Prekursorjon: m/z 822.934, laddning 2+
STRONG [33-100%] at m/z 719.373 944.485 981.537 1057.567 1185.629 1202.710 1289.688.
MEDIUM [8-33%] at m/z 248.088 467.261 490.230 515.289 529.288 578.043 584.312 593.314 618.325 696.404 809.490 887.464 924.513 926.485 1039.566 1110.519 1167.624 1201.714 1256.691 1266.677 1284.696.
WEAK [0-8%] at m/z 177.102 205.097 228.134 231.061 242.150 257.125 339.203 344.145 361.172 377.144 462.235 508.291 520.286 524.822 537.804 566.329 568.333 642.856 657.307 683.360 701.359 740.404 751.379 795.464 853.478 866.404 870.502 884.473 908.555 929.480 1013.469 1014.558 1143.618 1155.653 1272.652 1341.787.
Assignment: GFGDLKTPAGLQVLND (secure)
Chemical formula: C73H117N19O24
Theoretical neutral mass: 1643.8519 Da
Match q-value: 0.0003
Residues the ladder does not order: G1-F2, G3-D4, P8-A9, N15-D16
Peak assignments: 177.102 -> a2; 205.097 -> b2; 228.134 -> internal-QV; 231.061 -> y2-NH3; 242.150 -> internal-LQ; 248.088 -> y2; 339.203 -> internal-PAGL; 344.145 -> y3-NH3; 361.172 -> y3; 377.144 -> b4; 462.235 -> a5; 467.261 -> internal-PAGLQ; 490.230 -> b5; 520.286 -> b11-H2O^2; 529.288 -> b11^2; 566.329 -> internal-PAGLQV; 584.312 -> b12-H2O^2; 593.314 -> b12^2; 618.325 -> b6; 642.856 -> b13^2; 701.359 -> b7-H2O; 719.373 -> b7; 887.464 -> b9; 944.485 -> b10; 1039.566 -> b11-H2O; 1057.567 -> b11; 1167.624 -> b12-H2O; 1185.629 -> b12; 1266.677 -> b13-H2O; 1284.696 -> b13

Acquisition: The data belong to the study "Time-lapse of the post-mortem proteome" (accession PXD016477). Sample: Mus musculus. The sample: strain: CBB6F1; material: mandible (dentary); genotype: wild type; treatment: post-mortem at 21 °C; time: 24 h post-mortem. The proteins were cleaved with trypsin. The spectra were recorded on Q Exactive.